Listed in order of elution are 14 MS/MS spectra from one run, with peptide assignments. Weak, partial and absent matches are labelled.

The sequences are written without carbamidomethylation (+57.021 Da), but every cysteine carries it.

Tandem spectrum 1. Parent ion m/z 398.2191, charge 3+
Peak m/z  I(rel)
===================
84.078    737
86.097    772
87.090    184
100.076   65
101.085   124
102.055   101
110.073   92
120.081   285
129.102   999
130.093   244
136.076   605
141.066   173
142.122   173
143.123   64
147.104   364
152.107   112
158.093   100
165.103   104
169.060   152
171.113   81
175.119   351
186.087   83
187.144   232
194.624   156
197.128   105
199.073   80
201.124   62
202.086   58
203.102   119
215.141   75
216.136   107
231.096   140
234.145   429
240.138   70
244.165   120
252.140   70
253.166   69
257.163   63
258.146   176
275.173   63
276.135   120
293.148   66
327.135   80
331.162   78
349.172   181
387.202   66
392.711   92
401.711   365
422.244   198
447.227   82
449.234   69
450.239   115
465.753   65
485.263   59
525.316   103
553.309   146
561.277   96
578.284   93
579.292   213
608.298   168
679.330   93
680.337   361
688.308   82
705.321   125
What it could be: none found
Measured neutral mass: 1191.635 Da

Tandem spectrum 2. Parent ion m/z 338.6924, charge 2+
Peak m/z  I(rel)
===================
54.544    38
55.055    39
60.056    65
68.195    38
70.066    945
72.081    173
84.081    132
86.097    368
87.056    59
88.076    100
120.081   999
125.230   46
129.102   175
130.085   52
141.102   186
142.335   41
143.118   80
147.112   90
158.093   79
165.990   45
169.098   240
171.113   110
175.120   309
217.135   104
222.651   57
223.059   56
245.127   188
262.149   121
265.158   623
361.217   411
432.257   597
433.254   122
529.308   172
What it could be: unassigned
Measured neutral mass: 675.370 Da

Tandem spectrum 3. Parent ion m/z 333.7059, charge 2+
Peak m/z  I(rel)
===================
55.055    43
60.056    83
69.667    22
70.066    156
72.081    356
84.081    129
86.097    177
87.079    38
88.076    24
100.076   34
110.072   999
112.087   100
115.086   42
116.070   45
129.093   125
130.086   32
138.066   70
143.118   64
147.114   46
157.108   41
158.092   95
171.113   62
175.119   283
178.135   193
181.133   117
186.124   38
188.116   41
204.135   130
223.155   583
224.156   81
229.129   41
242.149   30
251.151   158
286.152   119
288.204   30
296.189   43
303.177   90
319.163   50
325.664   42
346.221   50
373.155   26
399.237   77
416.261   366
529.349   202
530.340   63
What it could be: unassigned
Measured neutral mass: 665.397 Da

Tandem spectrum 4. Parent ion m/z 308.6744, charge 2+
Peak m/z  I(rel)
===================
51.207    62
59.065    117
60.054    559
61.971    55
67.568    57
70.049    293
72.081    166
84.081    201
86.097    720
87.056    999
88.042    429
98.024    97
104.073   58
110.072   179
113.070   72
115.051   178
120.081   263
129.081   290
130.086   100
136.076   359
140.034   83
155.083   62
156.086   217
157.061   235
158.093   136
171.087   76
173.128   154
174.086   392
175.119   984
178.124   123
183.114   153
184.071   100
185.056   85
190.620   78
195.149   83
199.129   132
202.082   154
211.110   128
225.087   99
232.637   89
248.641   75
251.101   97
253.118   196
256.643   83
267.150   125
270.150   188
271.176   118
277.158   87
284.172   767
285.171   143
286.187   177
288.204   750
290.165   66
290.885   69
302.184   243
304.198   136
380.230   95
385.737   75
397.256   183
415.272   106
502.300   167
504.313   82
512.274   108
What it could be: unidentified
Measured neutral mass: 615.334 Da

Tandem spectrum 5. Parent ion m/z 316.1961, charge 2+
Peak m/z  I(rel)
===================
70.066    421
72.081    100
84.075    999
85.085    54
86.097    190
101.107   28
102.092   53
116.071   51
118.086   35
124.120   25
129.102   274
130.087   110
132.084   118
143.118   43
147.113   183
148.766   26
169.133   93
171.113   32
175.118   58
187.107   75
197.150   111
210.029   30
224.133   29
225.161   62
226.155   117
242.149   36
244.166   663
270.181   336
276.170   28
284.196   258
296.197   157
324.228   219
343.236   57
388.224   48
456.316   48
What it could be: no confident match
Measured neutral mass: 630.378 Da

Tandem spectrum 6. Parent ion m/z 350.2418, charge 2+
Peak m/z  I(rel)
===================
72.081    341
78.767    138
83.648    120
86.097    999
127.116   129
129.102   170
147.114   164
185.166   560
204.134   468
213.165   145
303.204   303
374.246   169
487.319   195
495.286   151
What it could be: {"LVLAVGK": 0.95}
Elemental formula: C33H62N8O8
Precursor error: -0.0 ppm
Cleavages seen: 5 of 6
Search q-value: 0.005
Source protein: Large ribosomal subunit protein uL6 (rplF, Q04MM1)
Taxon: Streptococcus pneumoniae
Measured neutral mass: 698.469 Da
Ions assigned:
* 86.097 = imm(L/I)
* 185.166 = a(2)
* 204.134 = y(2)
* 72.081 = imm(V)
* 303.204 = y(3)
* 487.319 = y(5)
* 129.102 = y(1)-H2O
* 374.246 = y(4)
* 147.114 = y(1)

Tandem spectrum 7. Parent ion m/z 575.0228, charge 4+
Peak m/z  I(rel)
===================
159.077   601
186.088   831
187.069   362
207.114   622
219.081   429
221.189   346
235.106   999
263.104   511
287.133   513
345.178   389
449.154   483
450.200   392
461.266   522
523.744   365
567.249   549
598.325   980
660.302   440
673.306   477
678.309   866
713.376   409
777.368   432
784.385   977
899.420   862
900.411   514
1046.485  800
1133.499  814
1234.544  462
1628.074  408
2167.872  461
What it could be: {"TKDFEGVTGQTSFDADHNTVK": 0.90}
Elemental formula: C98H149N27O37
Precursor error: +0.6 ppm
Cleavages seen: 9 of 20
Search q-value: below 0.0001
Source protein: Branched-chain amino acid ABC transporter, amino acid-binding protein (livJ, A0A0H2ZLW7)
Taxon: Streptococcus pneumoniae
Measured neutral mass: 2296.062 Da
Ions assigned:
* 235.106 = SF internal
* 598.325 = y(5)
* 784.385 = y(7)
* 678.309 = b(6)
* 899.420 = y(8)
* 186.088 = GQ internal
* 1133.499 = y(10)
* 1046.485 = y(9)
* 159.077 = TG internal
* 567.249 = y(10)^2
* 461.266 = y(4)
* 287.133 = TGQ internal
* 673.306 = y(12)-NH3^2
* 1234.544 = b(12)-NH3
* 660.302 = b(6)-H2O
* 777.368 = b(7)
* 345.178 = b(3)
* 523.744 = y(9)^2
* 187.069 = EG internal

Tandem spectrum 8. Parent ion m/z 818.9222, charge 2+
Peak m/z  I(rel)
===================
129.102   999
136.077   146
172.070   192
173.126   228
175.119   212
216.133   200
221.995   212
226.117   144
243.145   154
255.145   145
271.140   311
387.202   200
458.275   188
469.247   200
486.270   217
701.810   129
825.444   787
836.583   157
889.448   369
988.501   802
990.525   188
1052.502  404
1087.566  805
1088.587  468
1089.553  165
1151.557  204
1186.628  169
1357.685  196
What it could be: {"SKGNVVYPEM(ox)LVER": 0.90}
Elemental formula: C71H117N19O23S
Precursor error: +0.5 ppm
Cleavages seen: 6 of 13
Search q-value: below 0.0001
Source protein: Methionine--tRNA ligase (metG, P67580)
Taxon: Streptococcus pneumoniae
Measured neutral mass: 1635.830 Da
Ions assigned:
* 825.444 = y(7)-CH4SO
* 1052.502 = y(8)
* 889.448 = y(7)
* 271.140 = GNV internal
* 486.270 = b(5)
* 175.119 = y(1)
* 1151.557 = y(9)
* 216.133 = b(2)
* 469.247 = b(5)-NH3
* 387.202 = b(4)
* 458.275 = a(5)
* 136.077 = imm(Y)
* 255.145 = b(3)-H2O

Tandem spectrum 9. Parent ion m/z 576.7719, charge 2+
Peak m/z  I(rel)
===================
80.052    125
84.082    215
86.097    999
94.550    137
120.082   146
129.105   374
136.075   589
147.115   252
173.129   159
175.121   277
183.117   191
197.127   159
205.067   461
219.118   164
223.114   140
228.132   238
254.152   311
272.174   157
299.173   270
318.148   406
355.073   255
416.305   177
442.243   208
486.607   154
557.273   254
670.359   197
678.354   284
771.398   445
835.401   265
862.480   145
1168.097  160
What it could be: {"M(ox)GLTLDM(ox)SPR": 0.90}
Elemental formula: C46H81N13O17S2
Precursor error: -1.9 ppm
Cleavages seen: 4 of 9
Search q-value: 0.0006
Source protein: DNA-directed RNA polymerase subunit beta' (rpoC, Q04IK7)
Taxon: Streptococcus pneumoniae
Measured neutral mass: 1151.529 Da
Ions assigned:
* 86.097 = imm(L/I)
* 205.067 = b(2)
* 318.148 = b(3)
* 254.152 = b(3)-CH4SO
* 175.121 = y(1)
* 835.401 = y(7)
* 557.273 = y(5)-CH4SO
* 442.243 = y(4)-CH4SO
* 670.359 = y(6)-CH4SO
* 272.174 = y(2)

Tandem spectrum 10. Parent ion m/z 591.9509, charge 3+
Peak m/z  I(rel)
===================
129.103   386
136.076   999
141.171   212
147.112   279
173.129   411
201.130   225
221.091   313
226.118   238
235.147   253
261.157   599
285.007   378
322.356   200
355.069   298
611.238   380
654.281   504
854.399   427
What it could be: {"VYM(ox)NSPVLSIDYDNK": 0.90}
Elemental formula: C78H120N18O27S
Precursor error: +1.0 ppm
Cleavages seen: 5 of 14
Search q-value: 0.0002
Source protein: NADH oxidase (nox, A0A0H2UQZ4)
Taxon: Streptococcus pneumoniae
Measured neutral mass: 1772.831 Da
Ions assigned:
* 136.076 = imm(Y)
* 261.157 = y(2)
* 654.281 = y(5)
* 854.399 = y(7)
* 129.103 = y(1)-H2O
* 611.238 = b(5)
* 147.112 = y(1)
* 235.147 = a(2)

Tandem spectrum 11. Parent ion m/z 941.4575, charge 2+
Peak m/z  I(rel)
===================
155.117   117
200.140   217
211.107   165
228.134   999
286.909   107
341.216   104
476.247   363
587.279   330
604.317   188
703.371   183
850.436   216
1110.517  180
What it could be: {"INITDNTMEFVQGGQSK": 0.90}
Elemental formula: C79H128N22O29S
Precursor error: +3.5 ppm
Cleavages seen: 6 of 16
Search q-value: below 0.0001
Source protein: Zinc-binding lipoprotein AdcA (adcA, O05703)
Taxon: Streptococcus pneumoniae
Measured neutral mass: 1880.900 Da
Ions assigned:
* 228.134 = b(2)
* 476.247 = y(5)
* 587.279 = y(6)-NH3
* 200.140 = a(2)
* 850.436 = y(8)
* 703.371 = y(7)
* 1110.517 = y(10)
* 211.107 = b(2)-NH3
* 341.216 = b(3)

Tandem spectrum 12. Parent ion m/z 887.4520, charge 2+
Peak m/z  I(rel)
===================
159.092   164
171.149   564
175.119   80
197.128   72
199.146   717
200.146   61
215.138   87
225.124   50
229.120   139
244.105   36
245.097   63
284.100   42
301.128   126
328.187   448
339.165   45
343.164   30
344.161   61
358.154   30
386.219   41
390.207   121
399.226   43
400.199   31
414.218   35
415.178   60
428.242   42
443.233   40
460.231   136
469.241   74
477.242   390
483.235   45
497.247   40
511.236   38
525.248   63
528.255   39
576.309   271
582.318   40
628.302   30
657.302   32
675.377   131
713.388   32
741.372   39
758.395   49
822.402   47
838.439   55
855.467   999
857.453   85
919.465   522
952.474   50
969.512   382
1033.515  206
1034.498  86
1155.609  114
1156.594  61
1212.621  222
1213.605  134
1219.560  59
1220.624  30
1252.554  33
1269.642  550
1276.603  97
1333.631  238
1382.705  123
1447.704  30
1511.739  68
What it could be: {"VVEIGGWNPM(ox)VVSSQR": 0.99}
Elemental formula: C77H124N22O24S
Precursor error: +0.8 ppm
Cleavages seen: 12 of 15
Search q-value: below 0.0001
Source protein: Glutamyl aminopeptidase PepA (pepA, A0A0H2ZP50)
Taxon: Streptococcus pneumoniae
Measured neutral mass: 1772.889 Da
Ions assigned:
* 855.467 = y(8)-CH4SO
* 199.146 = b(2)
* 171.149 = a(2)
* 919.465 = y(8)
* 328.187 = b(3)
* 477.242 = y(4)
* 969.512 = y(9)-CH4SO
* 576.309 = y(5)
* 1333.631 = y(12)
* 1033.515 = y(9)
* 159.092 = imm(W)
* 460.231 = y(8)^2
* 675.377 = y(6)
* 301.128 = WN internal
* 390.207 = y(3)
* 1276.603 = y(11)
* 175.119 = y(1)
* 245.097 = PM(ox) internal
* 344.161 = PM(ox)V internal
* 952.474 = b(9)
* 822.402 = y(7)
* 399.226 = VEIG internal
* 443.233 = PM(ox)VV internal
* 244.105 = GW internal

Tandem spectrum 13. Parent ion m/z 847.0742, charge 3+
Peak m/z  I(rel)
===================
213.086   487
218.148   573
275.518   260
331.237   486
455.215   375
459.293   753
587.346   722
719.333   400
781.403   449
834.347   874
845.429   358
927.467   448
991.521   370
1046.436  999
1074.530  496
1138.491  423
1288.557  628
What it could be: {"DAFKQEDPDLEIFEQM(ox)GAGALAK": 0.90}
Elemental formula: C111H171N27O39S
Precursor error: +2.3 ppm
Cleavages seen: 8 of 22
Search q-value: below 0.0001
Source protein: Probable nitronate monooxygenase (fabK, A0A0H2ZNM6)
Taxon: Streptococcus pneumoniae
Measured neutral mass: 2538.201 Da
Ions assigned:
* 1046.436 = b(9)
* 834.347 = b(7)
* 459.293 = y(5)
* 587.346 = y(7)
* 1288.557 = b(11)
* 218.148 = y(2)
* 213.086 = DP internal
* 331.237 = y(3)
* 719.333 = b(6)
* 845.429 = y(9)-NH3

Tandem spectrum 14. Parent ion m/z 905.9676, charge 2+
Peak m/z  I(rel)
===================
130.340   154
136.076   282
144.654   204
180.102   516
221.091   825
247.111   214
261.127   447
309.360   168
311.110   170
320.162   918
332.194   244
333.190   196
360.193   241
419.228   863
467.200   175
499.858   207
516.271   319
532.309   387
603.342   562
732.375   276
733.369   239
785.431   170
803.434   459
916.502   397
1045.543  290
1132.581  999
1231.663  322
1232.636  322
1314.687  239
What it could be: {"YGVLM(ox)VSELAEALSGQK": 0.99}
Elemental formula: C79H131N19O27S
Precursor error: +1.3 ppm
Cleavages seen: 12 of 16
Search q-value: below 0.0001
Source protein: Glutamyl aminopeptidase PepA (pepA, A0A0H2ZP50)
Taxon: Streptococcus pneumoniae
Measured neutral mass: 1809.921 Da
Ions assigned:
* 1132.581 = y(11)
* 320.162 = b(3)
* 419.228 = y(4)
* 221.091 = b(2)
* 603.342 = y(6)
* 803.434 = y(8)
* 261.127 = LM(ox) internal
* 916.502 = y(9)
* 532.309 = y(5)
* 1231.663 = y(12)
* 1045.543 = y(10)
* 136.076 = imm(Y)
* 732.375 = y(7)
* 332.194 = y(3)
* 360.193 = VLM(ox) internal
* 1314.687 = y(13)-CH4SO
* 247.111 = M(ox)V internal

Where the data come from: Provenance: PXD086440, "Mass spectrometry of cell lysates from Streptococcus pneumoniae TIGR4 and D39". Organisms in this study: Streptococcus pneumoniae TIGR4 and Streptococcus pneumoniae D39. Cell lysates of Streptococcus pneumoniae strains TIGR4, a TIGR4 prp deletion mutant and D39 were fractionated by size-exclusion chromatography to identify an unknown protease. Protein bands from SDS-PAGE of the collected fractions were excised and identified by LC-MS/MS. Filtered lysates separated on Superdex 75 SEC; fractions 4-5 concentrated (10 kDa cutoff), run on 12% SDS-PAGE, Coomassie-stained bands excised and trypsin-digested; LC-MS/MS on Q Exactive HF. Sample details: strain: TIGR4; genotype: wild type; material: cell lysate; extract: size-exclusion fractions 4-5, >10 kDa, SDS-PAGE band. Digestion enzyme: trypsin. Note that the instrument was Q Exactive HF.